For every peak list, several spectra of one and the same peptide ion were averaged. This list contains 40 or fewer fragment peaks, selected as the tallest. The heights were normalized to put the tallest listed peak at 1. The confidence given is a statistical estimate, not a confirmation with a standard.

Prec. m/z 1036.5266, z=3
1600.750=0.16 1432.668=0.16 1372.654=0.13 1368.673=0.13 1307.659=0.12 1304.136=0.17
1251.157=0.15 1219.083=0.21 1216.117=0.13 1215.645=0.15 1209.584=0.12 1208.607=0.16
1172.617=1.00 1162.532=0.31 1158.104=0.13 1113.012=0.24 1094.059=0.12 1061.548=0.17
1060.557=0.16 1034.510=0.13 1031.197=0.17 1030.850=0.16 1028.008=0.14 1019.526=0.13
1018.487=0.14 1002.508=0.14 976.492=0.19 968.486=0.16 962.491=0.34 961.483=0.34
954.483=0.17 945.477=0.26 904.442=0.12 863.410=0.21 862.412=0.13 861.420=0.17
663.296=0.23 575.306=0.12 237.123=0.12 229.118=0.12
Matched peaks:
y5	663.296
y7	863.410
y8	976.492
y10	1172.617
y16 2+	945.477
y19 2+	1094.059
y20 2+	1158.104
y21 2+	1215.645
y22 2+	1251.157
y23 2+	1307.659
b9	1034.510
b17 2+	968.486
a2	237.123
p-NH3 3+	1030.850
p-NH3 3+ iso1	1031.197
Peptide call: TYDNLADKIAIHLNDTHPVLSIPEMMR
Est. probability: 0.90
Modifications: none
Theoretical neutral mass: 3106.5580 Da
Cleavages seen: 11 of 26
Organism: Escherichia coli

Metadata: The biological source of the sample is Escherichia coli. Fragmented by HCD.